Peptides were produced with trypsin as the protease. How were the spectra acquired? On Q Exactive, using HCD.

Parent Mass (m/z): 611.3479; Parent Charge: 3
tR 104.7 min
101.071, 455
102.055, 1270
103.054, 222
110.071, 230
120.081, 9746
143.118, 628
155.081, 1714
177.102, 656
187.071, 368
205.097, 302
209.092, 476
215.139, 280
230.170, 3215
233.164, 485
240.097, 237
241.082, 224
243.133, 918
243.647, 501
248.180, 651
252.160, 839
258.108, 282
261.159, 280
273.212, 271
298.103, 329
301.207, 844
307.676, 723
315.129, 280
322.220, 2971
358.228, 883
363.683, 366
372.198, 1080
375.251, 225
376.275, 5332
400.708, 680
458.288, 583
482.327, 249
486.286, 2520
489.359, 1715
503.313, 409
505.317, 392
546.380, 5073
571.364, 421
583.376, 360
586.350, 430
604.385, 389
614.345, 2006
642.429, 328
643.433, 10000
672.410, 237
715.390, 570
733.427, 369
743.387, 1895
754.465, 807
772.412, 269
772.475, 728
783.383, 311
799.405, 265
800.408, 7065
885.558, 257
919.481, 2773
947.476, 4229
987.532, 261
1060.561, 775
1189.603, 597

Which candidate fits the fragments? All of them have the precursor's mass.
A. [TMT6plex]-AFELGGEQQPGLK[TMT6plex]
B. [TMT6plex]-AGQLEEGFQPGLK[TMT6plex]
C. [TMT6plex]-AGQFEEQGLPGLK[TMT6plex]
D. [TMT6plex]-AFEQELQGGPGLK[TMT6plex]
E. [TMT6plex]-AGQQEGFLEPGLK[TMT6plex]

E fits best. Totals of matched b and y ions: 7 for A, 9 for B, 9 for C, 7 for D and 16 for E.

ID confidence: firm
Ion assignments:
y4: 643.433
Imm-F: 120.081
b6: 800.408
y1: 376.275
y3: 546.380
b7: 947.476
whole tag: 230.170
y4++: 322.220
a7: 919.481
b3: 486.286
b4: 614.345
b5: 743.387
y2: 489.359
PG internal: 155.081
Imm-E: 102.055
LE internal: 243.133
b2: 358.228
b1: 301.207
y5-H2O: 754.465
b8: 1060.561
y5: 772.475
GF-CO internal: 177.102
b9: 1189.603
a3: 458.288
a5: 715.390
FL-CO internal: 233.164
Imm-Q: 101.071
a4: 586.350
EG internal: 187.071
b6-NH3: 783.383
GF internal: 205.097
QE internal: 258.108
FL internal: 261.159
LE-CO internal: 215.139
QEG internal: 315.129
a1: 273.212
a6: 772.412
y6: 885.558
QE-H2O internal: 240.097